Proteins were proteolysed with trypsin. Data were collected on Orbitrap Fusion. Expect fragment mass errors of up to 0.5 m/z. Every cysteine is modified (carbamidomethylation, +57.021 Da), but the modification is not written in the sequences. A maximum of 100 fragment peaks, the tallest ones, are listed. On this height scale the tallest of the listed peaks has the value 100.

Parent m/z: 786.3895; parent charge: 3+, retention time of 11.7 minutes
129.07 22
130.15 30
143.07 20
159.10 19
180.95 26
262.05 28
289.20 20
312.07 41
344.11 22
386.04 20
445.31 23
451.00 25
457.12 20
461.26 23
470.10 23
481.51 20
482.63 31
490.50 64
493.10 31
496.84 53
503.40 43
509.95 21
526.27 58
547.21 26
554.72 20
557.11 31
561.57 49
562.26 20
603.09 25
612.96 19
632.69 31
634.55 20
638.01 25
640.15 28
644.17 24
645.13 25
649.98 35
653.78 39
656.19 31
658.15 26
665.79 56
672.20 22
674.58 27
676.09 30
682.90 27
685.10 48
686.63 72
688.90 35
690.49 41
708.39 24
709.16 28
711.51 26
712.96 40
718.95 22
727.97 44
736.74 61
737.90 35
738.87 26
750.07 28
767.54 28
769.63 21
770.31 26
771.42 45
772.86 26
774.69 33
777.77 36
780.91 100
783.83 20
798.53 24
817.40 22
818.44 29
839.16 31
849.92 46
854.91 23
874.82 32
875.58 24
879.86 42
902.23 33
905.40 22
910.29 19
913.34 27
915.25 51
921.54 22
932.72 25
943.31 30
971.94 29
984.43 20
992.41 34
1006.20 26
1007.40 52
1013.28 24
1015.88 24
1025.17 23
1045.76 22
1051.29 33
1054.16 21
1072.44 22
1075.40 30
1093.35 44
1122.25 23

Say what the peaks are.
129.07	y1-18
344.11	b3
526.27	b11^2+
561.57	b12^2+
632.69	b14^2+
653.78	y12^2+
656.19	y5
718.95	b16^2+
874.82	y18^2+
915.25	b19^2+
921.54	y7
992.41	y8
1007.40	y20^2+
1093.35	y9

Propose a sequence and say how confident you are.
* SQQQHAASAAAAAATAHQQHLMK, probability 99%

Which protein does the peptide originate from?
Uncharacterized protein, isoform I (Dmel\CG43736, M9PGK3, Drosophila melanogaster), residues 434 to 456 (not unique: other genes encoding it, 3).

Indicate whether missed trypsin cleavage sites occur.
Missed cleavages: none.